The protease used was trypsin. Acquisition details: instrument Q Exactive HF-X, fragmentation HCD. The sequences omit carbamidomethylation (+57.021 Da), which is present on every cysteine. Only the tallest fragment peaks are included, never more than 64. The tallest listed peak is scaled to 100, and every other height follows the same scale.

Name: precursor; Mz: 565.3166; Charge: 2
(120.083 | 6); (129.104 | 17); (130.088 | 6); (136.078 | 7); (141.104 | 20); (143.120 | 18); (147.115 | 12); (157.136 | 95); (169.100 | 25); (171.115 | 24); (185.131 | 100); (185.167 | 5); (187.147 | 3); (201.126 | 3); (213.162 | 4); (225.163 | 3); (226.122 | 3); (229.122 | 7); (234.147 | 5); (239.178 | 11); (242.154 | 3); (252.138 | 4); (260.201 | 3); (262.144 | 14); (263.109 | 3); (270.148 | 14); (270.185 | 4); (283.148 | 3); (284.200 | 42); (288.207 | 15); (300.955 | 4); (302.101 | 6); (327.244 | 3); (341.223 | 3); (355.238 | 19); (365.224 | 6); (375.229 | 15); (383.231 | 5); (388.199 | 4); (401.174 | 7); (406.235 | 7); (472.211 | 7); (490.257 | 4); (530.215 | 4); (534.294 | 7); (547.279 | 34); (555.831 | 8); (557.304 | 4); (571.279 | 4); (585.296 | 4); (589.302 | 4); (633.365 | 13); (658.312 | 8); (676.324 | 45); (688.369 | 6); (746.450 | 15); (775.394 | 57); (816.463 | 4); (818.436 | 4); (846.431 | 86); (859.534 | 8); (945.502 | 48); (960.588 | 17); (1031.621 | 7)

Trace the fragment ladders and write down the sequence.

Precursor m/z 565.3166, charge 2+, neutral mass 1128.619 Da.

In the y series, reading runs from the C-terminus and begins at water plus a proton (19.018):
y1 147.115: +128.097 = K
y2 262.144: +115.029 = D
y3 375.229: +113.085 = L/I
y4 490.257: +115.028 = D
y5 547.279: +57.022 = G
y6 676.324: +129.045 = E
y7 775.394: +99.070 = V
y8 846.431: +71.037 = A
y9 945.502: +99.071 = V
Subtracting the last y ion from MH+: 184.12 = a gap that fits A + L/I (order open)

b ladder from the N-terminus, baseline proton = 1.007:
b2 185.131: +184.124 = a gap that fits A + L/I (order open)
b3 284.200: +99.069 = V
b4 355.238: +71.038 = A

Result: (184.124 Da)VAVEGDLDK, incomplete where a mass is shown. L is written for L/I.

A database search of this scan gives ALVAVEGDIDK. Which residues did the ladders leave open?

184.124 Da is AL, whose residues add up to 184.121.
Its calculated mass is 1128.603 Da, and the precursor gives 1128.619.

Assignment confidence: 0.99
Peak assignments: 147.12: y1, 262.14: y2, 375.23: y3, 490.26: y4, 547.28: y5, 676.32: y6, 775.39: y7, 388.20: y7(2+), 846.43: y8, 945.50: y9, 185.13: b2, 284.20: b3, 355.24: b4, 129.10: y1-H2O, 130.09: y1-NH3, 658.31: y6-H2O, 157.14: a2, 327.24: a4, 143.12: internal VA-CO, 171.12: internal VA, 185.17: internal LV-CO, 201.13: internal VE-CO, 213.16: internal LV, 229.12: internal VE, 270.19: internal VAV, 302.10: internal EGD, 401.17: internal VEGD